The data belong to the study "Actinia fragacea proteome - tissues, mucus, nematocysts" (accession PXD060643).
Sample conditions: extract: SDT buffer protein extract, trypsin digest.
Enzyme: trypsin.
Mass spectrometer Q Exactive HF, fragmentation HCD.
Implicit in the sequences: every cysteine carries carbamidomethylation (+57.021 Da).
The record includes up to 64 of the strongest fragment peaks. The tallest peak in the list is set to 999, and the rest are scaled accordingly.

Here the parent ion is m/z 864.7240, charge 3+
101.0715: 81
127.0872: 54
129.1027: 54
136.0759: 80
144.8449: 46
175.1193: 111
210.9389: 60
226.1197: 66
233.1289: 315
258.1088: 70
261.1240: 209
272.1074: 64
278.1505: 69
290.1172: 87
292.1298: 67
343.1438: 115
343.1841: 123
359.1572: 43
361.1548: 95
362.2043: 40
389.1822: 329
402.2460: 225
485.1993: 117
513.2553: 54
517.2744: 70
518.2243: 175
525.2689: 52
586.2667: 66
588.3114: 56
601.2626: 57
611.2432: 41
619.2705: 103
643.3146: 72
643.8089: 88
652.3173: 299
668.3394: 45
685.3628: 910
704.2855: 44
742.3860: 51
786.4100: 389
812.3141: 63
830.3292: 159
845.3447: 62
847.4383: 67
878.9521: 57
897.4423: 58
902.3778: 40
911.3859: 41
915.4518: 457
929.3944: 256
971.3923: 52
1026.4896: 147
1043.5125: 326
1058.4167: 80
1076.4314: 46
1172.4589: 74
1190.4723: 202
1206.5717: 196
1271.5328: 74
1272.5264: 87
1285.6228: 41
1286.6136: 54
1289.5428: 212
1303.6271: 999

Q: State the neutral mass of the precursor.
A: Computed: 2591.150 Da. Method: (m/z − 1.00728) × 3.

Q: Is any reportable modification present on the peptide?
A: No modification to report.

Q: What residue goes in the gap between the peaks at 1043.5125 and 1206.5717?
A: Difference 163.0592, in line with tyrosine (Y) (residue mass 163.0633).

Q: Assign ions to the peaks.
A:
ion	m/z
y_1 +R	175.1193
y_3 +QV	402.2460
y_4 +D	517.2744
y_5 +A	588.3114
y_6 +P	685.3628
y_6^2	343.1841
y_7 +T	786.4100
y_8 +E	915.4518
y_9 +Q	1043.5125
y_10 +Y	1206.5717
y_11 +P	1303.6271
y_11^2	652.3173
b_3 +MGT	290.1172
b_4 +A	361.1548
b_6 +PQ	586.2667
b_9 +GSD	845.3447
b_12 +GSS	1076.4314
b_13 +N	1190.4723
b_14 +V	1289.5428
y_6-NH3	668.3394
y_8-H2O	897.4423
y_9-NH3	1026.4896
y_9-H2O^2	513.2553
y_11-H2O	1285.6228
y_11-H2O^2	643.3146
y_11-NH3^2	643.8089
b_3-H2O	272.1074
b_4-H2O	343.1438
b_11-H2O	971.3923
b_12-H2O	1058.4167
b_13-H2O	1172.4589
b_14-H2O	1271.5328
b_14-NH3	1272.5264
PQ internal	226.1197
PY-CO internal	233.1289
QE internal	258.1088
PY internal	261.1240
YQ internal	292.1298
QET internal	359.1572
PYQ internal	389.1822
PQGSD internal	485.1993
PYQE internal	518.2243
PYQET internal	619.2705
immonium Q	101.0715
immonium Y	136.0759

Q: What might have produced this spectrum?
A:
1) MGTAPQGSDGSSNVPYQETPADQVR (99%)

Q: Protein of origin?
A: Far upstream element-binding protein 3-like isoform X1 (LOC116290080, A0A6P8H924, Actinia tenebrosa), residues 37 to 61.

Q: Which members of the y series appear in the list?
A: y1, y3, y4, y5, y6, y7, y8, y9, y10 and y11.

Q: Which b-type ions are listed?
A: b3, b4, b6, b9, b12, b13 and b14.

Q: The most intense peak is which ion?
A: mz=1303.6271; ion=y_11; description=the last 11 residues (PYQETPADQVR), charge 1+